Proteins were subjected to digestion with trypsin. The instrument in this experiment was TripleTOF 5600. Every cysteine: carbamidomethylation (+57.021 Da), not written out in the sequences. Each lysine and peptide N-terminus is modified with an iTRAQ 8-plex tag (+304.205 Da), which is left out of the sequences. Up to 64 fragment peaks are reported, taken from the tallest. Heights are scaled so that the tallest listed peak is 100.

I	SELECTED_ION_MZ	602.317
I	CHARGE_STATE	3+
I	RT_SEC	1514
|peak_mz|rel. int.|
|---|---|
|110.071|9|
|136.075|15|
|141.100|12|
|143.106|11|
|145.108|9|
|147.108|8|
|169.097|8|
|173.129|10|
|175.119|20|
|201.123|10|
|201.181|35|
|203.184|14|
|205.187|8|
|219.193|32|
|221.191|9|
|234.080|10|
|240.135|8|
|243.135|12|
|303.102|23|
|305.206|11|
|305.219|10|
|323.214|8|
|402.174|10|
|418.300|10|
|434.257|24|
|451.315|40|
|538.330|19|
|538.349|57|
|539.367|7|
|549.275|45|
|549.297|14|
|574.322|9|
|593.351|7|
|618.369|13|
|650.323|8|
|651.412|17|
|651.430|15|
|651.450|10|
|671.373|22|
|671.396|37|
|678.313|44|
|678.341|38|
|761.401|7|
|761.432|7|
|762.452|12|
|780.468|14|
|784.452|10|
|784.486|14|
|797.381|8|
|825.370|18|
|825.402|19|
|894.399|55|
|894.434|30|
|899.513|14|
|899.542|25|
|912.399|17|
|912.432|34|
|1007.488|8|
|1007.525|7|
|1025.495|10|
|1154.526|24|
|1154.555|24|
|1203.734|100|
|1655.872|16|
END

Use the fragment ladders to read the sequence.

Precursor at m/z 602.317 and 3+, hence neutral mass 1803.929 Da.

The y-ion series, read from the C-terminus, with a start of 19.018 (water plus a proton):
y1 451.315: +432.297 = K(+304.21)
y2 538.349: +87.034 = S
y3 651.430: +113.081 = L/I
y4 780.468: +129.038 = E
Final y -> MH+: 1024.47 = an unassigned stretch

Series: b; read from: N-terminus; start: a proton (1.007):
b1 434.257: +433.250 = E with the terminal +304.21
b2 549.275: +115.018 = D
b3 678.313: +129.038 = E
b5 912.432: +234.119 = a mass that would fit A + Y, or F + S, or H + P
b7 1154.555: +242.123 = a mass that would fit E + L/I
Taking water and the last b ion from MH+ leaves 632.37 = an unassigned stretch

Across the two ladders, b 912.432 to the complement of y 780.468: 113.04 = L/I

So far the sequence reads EDE<gap 234.119>LELSK, with masses in place of the unread parts. Leu and Ile weigh the same, so both are written L.

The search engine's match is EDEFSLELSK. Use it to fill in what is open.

Gap 234.119 -> FS (234.100)
The peptide's calculated mass is 1803.972 Da.

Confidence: 99%
Labelled peaks: 538.349 y2 | 894.399 b5-H2O | 549.275 b2 | 678.313 b3 | 451.315 y1 | 912.432 b5 | 434.257 b1 | 1154.555 b7 | 825.402 b4 | 651.430 y3 | 780.468 y4 | 762.452 y4-H2O | 1025.495 b6 | 1007.488 b6-H2O | 650.323 a3